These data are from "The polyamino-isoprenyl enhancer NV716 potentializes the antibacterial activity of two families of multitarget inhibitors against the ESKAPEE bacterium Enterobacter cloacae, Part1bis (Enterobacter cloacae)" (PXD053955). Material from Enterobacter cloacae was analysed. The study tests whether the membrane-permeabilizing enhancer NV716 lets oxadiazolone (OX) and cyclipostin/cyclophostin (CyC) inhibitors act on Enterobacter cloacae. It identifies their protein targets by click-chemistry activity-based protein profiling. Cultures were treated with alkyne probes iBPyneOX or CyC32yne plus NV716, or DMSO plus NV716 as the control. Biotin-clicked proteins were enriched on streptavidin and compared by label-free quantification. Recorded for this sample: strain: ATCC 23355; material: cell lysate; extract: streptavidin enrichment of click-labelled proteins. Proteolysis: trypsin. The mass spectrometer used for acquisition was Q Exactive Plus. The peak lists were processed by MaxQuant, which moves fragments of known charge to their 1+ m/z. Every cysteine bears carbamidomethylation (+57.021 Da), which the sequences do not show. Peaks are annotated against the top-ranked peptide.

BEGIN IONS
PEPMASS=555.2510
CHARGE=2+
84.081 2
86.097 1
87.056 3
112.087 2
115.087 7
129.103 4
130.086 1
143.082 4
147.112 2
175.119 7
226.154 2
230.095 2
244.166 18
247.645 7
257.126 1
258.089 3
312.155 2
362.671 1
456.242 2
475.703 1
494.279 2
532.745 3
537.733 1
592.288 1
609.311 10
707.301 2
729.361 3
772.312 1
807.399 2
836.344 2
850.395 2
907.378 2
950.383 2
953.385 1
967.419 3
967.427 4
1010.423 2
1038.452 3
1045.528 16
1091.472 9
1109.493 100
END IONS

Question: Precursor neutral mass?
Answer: The expression (m/z − 1.00728) × 2 evaluates to 1108.487 Da.

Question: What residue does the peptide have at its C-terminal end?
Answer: Residue: arginine (R).

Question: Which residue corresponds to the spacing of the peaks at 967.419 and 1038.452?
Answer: The gap comes to 71.033. The residue that fits is alanine (A), residue mass 71.037.

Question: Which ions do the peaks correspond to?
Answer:
175.119	y1+ +R
494.279	y3+ +RY
609.311	y4+ +D
362.671	y5++ +D
967.419	y7+ +NE
1038.452	y8+ +A
143.082	b2+ +AA
257.126	b3+ +N
772.312	b7+
592.288	y4-NH3+
707.301	y5-NH3+
836.344	y6-NH3+
950.383	y7-NH3+
475.703	y7-NH3++
115.087	a2+
1109.493	p+
87.056	imm N
112.087	imm R-NH3

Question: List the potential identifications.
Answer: AANEDDRYR
Chance of being right: 0.99

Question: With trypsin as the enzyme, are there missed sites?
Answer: Cleavage was missed after R7, for a total of 1.

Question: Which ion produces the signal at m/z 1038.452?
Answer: m/z 1038.452 is due to y8+, that is, the last 8 residues (ANEDDRYR), charge 1+.

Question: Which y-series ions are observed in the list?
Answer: y1, y3, y4, y5, y7 and y8.

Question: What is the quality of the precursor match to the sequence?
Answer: Calc. m/z 555.2522, error -2.1 ppm.